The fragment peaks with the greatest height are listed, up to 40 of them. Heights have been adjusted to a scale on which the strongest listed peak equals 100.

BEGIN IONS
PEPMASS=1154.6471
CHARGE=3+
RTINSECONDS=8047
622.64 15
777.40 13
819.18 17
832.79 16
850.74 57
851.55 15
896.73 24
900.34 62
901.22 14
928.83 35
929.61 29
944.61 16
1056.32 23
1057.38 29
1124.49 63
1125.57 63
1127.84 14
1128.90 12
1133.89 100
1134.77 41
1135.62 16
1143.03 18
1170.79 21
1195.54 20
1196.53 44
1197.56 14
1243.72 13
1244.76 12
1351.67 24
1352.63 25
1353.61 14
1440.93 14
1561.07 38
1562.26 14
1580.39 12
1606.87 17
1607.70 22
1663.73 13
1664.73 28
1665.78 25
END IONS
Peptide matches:
* [TMT6plex]-LPFK[TMT6plex]PTTPVIM[Oxidation]VGPGTGVAPFMGFIQER 90%
Modifications: a TMT 6/10/11-plex tag on the N-terminus, a TMT 6/10/11-plex tag on K4 and oxidation on M11
Elemental formula: C156[13C]8H259N35[15N]2O40S2
Calculated mass: 3460.9021 Da
Mass error: +5.0 ppm
Explained intensity: 48%
Bond coverage: 8 of 27
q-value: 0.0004
Source protein: NADPH--cytochrome P450 reductase (Por, P37040)
Protein positions: 520-547
Protein's organism: Mus musculus
Observed mass: 3460.919 Da
Matched peaks:
| m/z | ion |
|---|---|
| 622.64 | b7^2 |
| 832.79 | y16^2 |
| 850.74 | b11^2 |
| 900.34 | b12^2 |
| 928.83 | b13^2 |
| 944.61 | b4 |
| 1056.32 | b16^2 |
| 1124.49 | y9 |
| 1133.89 | b18^2 |
| 1195.54 | y10 |
| 1243.72 | b7 |
| 1244.76 | b7 M+1 |
| 1351.67 | y12 |
| 1352.63 | y12 M+1 |
| 1606.87 | y15 |
| 1663.73 | y16 |

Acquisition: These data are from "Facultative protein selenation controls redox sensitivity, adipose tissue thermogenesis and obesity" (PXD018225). Taxon: Mus musculus. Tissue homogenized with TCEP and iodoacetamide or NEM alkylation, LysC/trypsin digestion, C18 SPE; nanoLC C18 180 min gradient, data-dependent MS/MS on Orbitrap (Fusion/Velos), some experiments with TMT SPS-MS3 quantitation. Digest: trypsin. The measurements used LTQ Orbitrap Velos as the mass spectrometer and CID for fragmentation. Fragment tolerance: 0.5 m/z.